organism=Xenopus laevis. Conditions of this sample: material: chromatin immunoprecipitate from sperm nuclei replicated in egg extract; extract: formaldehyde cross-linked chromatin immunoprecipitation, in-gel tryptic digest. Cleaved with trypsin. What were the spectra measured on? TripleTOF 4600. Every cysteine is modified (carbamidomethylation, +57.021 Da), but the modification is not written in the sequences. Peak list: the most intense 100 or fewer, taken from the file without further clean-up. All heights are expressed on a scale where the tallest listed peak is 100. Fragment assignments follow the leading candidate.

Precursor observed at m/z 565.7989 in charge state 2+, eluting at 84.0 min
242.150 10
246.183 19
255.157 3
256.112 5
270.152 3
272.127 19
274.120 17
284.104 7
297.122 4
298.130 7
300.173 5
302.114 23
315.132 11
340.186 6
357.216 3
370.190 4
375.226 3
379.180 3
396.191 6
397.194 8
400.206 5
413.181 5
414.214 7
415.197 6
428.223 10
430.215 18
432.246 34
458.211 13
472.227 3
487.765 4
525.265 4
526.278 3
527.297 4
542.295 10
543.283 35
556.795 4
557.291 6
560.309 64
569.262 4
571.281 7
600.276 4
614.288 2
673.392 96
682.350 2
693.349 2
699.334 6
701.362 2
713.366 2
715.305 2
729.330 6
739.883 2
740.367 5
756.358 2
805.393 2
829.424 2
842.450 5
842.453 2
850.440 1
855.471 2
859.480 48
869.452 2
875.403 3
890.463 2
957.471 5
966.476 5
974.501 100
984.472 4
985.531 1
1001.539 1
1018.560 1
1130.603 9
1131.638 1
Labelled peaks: 246.18 (y2), 375.23 (y3), 432.25 (y4), 560.31 (y5), 673.39 (y6), 859.48 (y7), 974.50 (y8), 272.13 (b3), 458.21 (b4), 571.28 (b5), 699.33 (b6), 756.36 (b7), 984.47 (b9), 357.22 (y3-H2O), 542.30 (y5-H2O), 543.28 (y5-NH3), 842.45 (y7-NH3), 957.47 (y8-NH3), 966.48 (b9-H2O), 556.80 (p-H2O(2+)), 557.29 (p-NH3(2+)), 242.15 (int(IQ)), 274.12 (int(DW-CO)), 297.12 (int(QGE-H2O)), 300.17 (int(WI)), 302.11 (int(DW)), 315.13 (int(QGE)), 415.20 (int(DWI))
Best hit: GVDWIQGEVK (0.99)
Modifications: none
Theoretical neutral mass: 1129.5768 Da
Error: +5.7 ppm
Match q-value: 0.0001
From protein: NADH dehydrogenase [ubiquinone] flavoprotein 1, mitochondrial (ndufv1.L, Q8AVD7)
Taxon: Xenopus laevis
Observed mass: 1129.583 Da